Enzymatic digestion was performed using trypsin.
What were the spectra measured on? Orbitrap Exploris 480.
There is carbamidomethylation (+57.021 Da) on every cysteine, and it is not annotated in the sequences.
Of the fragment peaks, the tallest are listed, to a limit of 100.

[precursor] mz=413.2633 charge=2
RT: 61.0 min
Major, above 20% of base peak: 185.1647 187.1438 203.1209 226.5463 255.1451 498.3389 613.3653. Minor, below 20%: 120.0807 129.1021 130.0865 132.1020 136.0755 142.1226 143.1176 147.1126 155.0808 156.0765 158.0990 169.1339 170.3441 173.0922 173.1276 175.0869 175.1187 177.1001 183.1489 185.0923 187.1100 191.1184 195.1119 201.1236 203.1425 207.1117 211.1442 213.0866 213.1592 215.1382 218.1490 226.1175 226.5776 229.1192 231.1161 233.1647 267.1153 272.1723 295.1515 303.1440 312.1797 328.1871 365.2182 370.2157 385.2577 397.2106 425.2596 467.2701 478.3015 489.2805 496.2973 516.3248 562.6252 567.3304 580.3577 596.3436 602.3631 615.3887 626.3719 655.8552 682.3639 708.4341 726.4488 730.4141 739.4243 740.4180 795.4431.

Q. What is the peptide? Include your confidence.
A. VIDLIPR
Match confidence: 99%

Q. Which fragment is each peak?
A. 175.12 is y1 | 272.17 is y2 | 385.26 is y3 | 498.34 is y4 | 613.37 is y5 | 726.45 is y6 | 213.16 is b2 | 328.19 is b3 | 255.15 is y2-NH3 | 596.34 is y5-NH3 | 708.43 is y6-H2O | 185.16 is a2 | 183.15 is internal-IP-CO | 201.12 is internal-ID-CO | 211.14 is internal-IP | 229.12 is internal-ID
Likely co-fragmented peptide: TIMVLDAAIHR, 3+, precursor 413.90. Ions: 215.14 is b2 | 312.18 is y2 | 425.26 is y3 | 496.30 is y4 | 682.36 is y6 | 795.44 is y7